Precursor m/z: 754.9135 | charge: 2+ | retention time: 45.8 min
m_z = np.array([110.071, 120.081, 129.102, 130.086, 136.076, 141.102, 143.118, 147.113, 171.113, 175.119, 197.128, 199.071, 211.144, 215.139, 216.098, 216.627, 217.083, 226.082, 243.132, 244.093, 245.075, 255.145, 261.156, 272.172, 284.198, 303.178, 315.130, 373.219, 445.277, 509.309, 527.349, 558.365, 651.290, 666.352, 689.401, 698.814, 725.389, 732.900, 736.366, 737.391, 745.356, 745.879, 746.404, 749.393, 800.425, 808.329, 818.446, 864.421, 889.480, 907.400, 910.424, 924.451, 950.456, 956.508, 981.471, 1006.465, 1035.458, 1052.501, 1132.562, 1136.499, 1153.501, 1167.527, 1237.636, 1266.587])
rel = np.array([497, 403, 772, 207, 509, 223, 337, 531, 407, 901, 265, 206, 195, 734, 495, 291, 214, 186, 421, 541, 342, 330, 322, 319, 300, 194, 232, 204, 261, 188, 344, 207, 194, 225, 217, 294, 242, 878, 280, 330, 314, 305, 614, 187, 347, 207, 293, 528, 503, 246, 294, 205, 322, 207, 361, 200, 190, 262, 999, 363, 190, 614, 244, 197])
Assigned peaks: -
Hits: unknown

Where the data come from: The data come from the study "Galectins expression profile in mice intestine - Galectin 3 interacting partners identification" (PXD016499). Sample: Mus musculus. The digest was prepared with trypsin. Precursors were fragmented using HCD.